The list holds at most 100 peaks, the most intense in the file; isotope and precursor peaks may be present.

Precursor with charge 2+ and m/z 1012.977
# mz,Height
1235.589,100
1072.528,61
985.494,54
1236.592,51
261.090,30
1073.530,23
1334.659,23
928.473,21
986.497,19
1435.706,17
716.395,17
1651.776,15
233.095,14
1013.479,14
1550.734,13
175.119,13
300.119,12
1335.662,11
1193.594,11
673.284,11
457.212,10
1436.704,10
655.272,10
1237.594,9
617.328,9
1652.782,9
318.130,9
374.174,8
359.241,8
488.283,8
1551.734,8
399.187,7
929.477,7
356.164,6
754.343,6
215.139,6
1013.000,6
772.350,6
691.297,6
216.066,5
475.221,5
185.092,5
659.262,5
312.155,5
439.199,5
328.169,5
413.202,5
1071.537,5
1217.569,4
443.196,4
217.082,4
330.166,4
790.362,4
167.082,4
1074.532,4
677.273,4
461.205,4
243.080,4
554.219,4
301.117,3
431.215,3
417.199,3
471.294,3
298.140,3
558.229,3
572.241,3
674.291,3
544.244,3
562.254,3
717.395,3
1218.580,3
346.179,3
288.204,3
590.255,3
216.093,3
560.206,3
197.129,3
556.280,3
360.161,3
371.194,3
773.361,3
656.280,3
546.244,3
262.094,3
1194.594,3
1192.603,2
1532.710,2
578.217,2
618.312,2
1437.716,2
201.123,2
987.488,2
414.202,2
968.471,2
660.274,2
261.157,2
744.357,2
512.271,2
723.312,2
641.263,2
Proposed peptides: {"EMITDTVYSGPDVEEAIR": "99%"}
Molecular formula: C86H137N21O33S
Calculated monoisotopic mass: 2023.9408 Da
Protein match: Beta adaptin (QR46_1580, A0A132NWF1)
Observed mass: 2023.939 Da
Residues whose order the peaks leave open: E1-M2, P11-D12
Annotated peaks: {"175.119": "y1", "197.129": "IT-18 internal", "201.123": "TV internal", "215.139": "IT internal", "217.082": "TD internal", "233.095": "a2", "243.080": "b2-18", "261.090": "b2", "262.094": "b2 M+1", "288.204": "y2", "300.119": "TDT-18 internal", "312.155": "PDV internal", "318.130": "TDT internal", "330.166": "ITD internal", "346.179": "a3", "356.164": "b3-18", "359.241": "y3", "374.174": "b3", "417.199": "TDTV internal", "431.215": "ITDT internal", "457.212": "b4-18", "461.205": "MITD internal", "475.221": "b4", "488.283": "y4", "562.254": "a5", "572.241": "b5-18", "590.255": "b5", "617.328": "y5", "673.284": "b6-18", "674.291": "b6-18 M+1", "691.297": "b6", "716.395": "y6", "717.395": "y6 M+1", "772.350": "b7-18", "790.362": "b7", "928.473": "y8", "929.477": "y8 M+1", "968.471": "y9-17", "985.494": "y9", "986.497": "y9 M+1", "1072.528": "y10", "1073.530": "y10 M+1", "1074.532": "y10 M+2", "1217.569": "y11-18", "1218.580": "y11-18 M+1", "1235.589": "y11", "1236.592": "y11 M+1", "1237.594": "y11 M+2", "1334.659": "y12", "1335.662": "y12 M+1", "1435.706": "y13", "1436.704": "y13 M+1", "1437.716": "y13 M+2", "1532.710": "y14-18", "1550.734": "y14", "1551.734": "y14 M+1", "1651.776": "y15", "1652.782": "y15 M+1"}

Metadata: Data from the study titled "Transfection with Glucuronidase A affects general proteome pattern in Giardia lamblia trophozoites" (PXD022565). Sample origin: Giardia duodenalis assemblage B. Conditions of this sample: strain: WBC6; material: trophozoites; genotype: wild type (untransfected); medium: modified TYI-S-33. The digesting enzyme was trypsin. Fragmentation was carried out by HCD, with Q Exactive HF as the instrument.